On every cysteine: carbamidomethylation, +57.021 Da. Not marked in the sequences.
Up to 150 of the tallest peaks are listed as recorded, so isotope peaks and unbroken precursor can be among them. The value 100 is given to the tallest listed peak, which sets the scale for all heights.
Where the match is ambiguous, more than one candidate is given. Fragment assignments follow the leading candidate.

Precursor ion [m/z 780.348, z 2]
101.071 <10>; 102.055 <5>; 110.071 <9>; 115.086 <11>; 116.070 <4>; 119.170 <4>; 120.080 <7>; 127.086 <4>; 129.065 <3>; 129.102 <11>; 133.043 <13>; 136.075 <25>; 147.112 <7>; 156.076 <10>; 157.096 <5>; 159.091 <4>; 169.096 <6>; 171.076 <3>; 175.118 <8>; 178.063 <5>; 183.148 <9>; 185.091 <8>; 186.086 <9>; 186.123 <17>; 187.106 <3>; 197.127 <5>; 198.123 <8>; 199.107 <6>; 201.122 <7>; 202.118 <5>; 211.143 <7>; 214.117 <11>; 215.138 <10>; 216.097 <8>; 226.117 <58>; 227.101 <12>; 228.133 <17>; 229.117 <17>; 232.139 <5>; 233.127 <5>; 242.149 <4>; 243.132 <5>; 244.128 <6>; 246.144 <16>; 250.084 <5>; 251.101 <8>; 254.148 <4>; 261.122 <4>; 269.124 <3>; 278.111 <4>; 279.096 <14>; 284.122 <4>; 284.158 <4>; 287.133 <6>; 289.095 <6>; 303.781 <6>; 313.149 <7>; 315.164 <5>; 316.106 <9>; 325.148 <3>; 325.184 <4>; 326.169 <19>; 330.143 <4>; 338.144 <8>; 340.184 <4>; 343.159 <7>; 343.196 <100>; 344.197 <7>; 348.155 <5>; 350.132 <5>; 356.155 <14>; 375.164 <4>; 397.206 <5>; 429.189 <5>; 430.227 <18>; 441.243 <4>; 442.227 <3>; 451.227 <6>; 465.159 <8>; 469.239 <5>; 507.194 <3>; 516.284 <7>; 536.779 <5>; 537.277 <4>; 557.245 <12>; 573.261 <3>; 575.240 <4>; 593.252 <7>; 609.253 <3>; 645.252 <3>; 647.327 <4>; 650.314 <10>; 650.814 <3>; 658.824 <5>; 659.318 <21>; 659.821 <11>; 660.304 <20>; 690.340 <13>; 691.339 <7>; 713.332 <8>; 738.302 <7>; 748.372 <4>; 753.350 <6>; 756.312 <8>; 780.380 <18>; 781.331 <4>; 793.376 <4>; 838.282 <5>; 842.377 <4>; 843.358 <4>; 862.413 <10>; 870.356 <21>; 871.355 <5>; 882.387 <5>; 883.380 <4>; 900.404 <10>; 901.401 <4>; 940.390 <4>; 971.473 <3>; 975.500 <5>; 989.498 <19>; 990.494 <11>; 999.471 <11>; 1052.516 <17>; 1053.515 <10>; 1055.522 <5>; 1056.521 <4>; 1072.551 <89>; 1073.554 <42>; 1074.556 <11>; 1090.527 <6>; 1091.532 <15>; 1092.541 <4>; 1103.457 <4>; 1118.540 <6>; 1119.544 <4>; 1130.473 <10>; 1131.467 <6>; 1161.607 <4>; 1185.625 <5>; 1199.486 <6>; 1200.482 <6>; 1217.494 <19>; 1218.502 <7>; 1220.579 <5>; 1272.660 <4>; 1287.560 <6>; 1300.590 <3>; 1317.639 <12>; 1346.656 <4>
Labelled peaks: 246.144 y2, 343.196 y3, 430.227 y4, 690.340 y6, 279.096 b2, 350.132 b3, 465.159 b4, 593.252 b5, 756.312 b6, 870.356 b7, 1130.473 b9, 1217.494 b10, 609.253 b10++, 228.133 y2-H2O, 229.117 y2-NH3, 325.184 y3-H2O, 326.169 y3-NH3, 575.240 b5-H2O, 738.302 b6-H2O, 1199.486 b10-H2O, 251.101 a2, 313.149 int SPQ, 315.164 int ADK, 330.143 int PYS-H2O, 348.155 int PYS, 375.164 int YNP, 573.261 int PYSPQ, 101.071 immonium Q, 136.075 immonium Y, 344.197 y3 isotope, 691.339 y6 isotope, 871.355 b7 isotope, 1131.467 b9 isotope, 1200.482 b10-H2O isotope, 1218.502 b10 isotope
Ranking:
* YDADKYNPYSPQV: 99%
Mods: none; Formula: C71H98N16O24; Theoretical neutral mass: 1558.6940 Da; Share of listed intensity explained: 31%; Bonds covered: 9 of 12; Observed mass: 1558.681 Da; Order not shown by the fragments: Y1-D2, P8-Y9, Q12-V13

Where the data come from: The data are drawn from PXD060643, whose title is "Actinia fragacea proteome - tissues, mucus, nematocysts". Sample organism: Actinia fragacea. Sample details: extract: SDT buffer protein extract, trypsin digest. Cleaved with trypsin. MS/MS on Q Exactive HF, fragmentation by HCD.